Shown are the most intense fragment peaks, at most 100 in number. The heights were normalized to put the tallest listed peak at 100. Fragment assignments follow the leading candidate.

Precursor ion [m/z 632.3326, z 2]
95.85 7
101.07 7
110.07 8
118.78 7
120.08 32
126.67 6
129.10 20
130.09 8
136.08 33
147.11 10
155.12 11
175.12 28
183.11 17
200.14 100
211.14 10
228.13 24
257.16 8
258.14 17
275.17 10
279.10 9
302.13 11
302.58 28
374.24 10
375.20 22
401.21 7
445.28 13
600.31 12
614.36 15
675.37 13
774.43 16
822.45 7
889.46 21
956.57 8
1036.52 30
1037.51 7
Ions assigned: 101.07 imm Q; 120.08 imm F; 129.10 y1-H2O; 130.09 y1-NH3; 147.11 y1; 200.14 a2; 228.13 b2; 257.16 y2-H2O; 258.14 y2-NH3; 275.17 y2; 302.13 int. TEA; 374.24 y3; 375.20 b3; 401.21 int. VTEA; 445.28 y4; 675.37 y6; 774.43 y7; 889.46 y8; 1036.52 y9
Putative peptide: NLFDVTEAVQK
How sure: 0.99
Mods: none; Intensity explained: 64%; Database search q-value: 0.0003; Source protein: Ketol-acid reductoisomerase, mitochondrial (ASPBRDRAFT_45871, A0A1L9UCW8); Residues: 132-142; Taxon: Aspergillus brasiliensis; Neutral mass: 1262.651 Da; Residues the ladder does not order: N1-L2, T6-E7

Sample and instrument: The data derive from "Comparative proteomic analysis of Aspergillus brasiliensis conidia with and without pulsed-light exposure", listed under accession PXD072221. The sample analysed here came from Aspergillus brasiliensis CBS 101740. Digest: trypsin. For these measurements the instrument was Q Exactive HF.